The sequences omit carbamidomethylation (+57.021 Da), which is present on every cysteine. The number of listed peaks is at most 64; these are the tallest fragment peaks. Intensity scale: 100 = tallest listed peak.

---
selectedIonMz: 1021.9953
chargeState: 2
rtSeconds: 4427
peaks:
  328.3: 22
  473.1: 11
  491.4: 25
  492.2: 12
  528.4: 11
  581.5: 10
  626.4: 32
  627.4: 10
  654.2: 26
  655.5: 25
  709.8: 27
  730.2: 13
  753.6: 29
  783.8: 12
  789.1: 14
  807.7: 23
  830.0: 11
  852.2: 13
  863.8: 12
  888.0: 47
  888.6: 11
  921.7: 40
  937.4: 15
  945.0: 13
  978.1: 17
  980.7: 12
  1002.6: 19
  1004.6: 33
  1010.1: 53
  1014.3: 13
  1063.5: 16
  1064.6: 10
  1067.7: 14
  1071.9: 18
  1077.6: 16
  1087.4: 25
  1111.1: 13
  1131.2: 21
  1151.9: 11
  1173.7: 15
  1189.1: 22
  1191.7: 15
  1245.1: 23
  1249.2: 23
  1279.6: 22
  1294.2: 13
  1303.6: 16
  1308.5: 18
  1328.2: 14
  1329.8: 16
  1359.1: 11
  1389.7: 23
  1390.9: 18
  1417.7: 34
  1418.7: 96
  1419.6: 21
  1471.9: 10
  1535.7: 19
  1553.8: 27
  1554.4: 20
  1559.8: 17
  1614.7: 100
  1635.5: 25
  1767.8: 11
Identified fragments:
m/z 491.4: y4+
m/z 654.2: y5+ +Y
m/z 753.6: y6+ +V
m/z 1063.5: y8+ +FY
m/z 1191.7: y10+ +GA
m/z 1417.7: y12+ +PE
m/z 807.7: y14++ +PV
m/z 626.4: b6+
m/z 980.7: b10+
m/z 1389.7: b13+ +FYV
m/z 1173.7: y10-H2O+
m/z 1303.6: y11-NH3+
m/z 627.4: b6+ iso1
m/z 1064.6: y8+ iso1
m/z 1390.9: b13+ iso1
Ranking: {"GIVCPVPEGAFYVYPSCK": "90%"}
Chemical formula: C94H139N21O26S2
Monoisotopic mass: 2041.9642 Da
Explained intensity: 22%
Cleavages seen: 7 of 17
Precursor neutral mass: 2041.976 Da

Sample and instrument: Recorded for this sample: material: root nodule bacteroids. The enzyme used for digestion was trypsin. Measured on LTQ Orbitrap (CID). Low-resolution MS/MS; allow 0.5 m/z on fragment masses.